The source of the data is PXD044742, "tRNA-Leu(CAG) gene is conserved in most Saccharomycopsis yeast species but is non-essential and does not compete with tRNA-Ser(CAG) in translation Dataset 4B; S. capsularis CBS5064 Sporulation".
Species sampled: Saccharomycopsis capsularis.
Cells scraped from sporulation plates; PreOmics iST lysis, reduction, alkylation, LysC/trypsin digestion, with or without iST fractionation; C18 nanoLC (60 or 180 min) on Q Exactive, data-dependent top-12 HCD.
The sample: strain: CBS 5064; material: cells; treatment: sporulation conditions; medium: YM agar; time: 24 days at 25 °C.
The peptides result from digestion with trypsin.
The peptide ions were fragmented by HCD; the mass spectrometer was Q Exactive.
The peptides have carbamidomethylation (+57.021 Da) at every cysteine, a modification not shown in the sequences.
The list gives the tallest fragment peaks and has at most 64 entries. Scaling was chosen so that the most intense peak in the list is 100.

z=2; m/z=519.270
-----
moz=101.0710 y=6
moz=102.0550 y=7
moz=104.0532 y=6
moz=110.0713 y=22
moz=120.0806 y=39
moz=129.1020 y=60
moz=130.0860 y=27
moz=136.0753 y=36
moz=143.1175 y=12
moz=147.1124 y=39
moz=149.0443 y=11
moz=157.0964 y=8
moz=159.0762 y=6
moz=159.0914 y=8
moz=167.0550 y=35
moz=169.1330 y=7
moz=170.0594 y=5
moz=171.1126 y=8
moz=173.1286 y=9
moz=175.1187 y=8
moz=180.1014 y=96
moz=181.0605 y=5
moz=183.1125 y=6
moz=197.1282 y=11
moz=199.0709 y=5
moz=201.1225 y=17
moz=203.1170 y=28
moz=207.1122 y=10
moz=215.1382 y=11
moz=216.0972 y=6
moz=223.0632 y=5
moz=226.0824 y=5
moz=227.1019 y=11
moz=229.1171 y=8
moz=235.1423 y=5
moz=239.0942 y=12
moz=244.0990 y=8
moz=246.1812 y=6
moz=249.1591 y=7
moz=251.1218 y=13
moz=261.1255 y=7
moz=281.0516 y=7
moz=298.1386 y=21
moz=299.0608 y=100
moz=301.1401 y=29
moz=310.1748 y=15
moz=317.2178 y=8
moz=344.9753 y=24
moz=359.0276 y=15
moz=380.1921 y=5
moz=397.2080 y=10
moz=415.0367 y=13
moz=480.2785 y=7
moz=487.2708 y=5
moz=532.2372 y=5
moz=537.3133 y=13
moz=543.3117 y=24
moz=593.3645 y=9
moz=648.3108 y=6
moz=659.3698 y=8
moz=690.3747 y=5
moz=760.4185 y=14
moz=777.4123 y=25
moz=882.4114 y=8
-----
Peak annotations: 147.1124 y1 +K; 246.1812 y2 +V; 317.2178 y3 +A; 543.3117 y5 +PE; 690.3747 y6 +F; 777.4123 y7 +S; 261.1255 b2 +LM[Oxidation]; 129.1020 y1-H2O; 130.0860 y1-NH3; 197.1282 b2-CH4SO; 487.2708 precursor-CH4SO++; 102.0550 E immonium; 104.0532 M immonium; 120.0806 F immonium
Ranking:
- LM[Oxidation]SFPEAVK (prob. 99%)
Intensity explained: 27%
Backbone bonds with an ion: 6 of 8
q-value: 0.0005
Protein: Hsp90 cochaperone (DASC09_022800, A0AAV5QKT6)
Position in protein: 424-432
Residues whose order the peaks leave open: L1-M2, P5-E6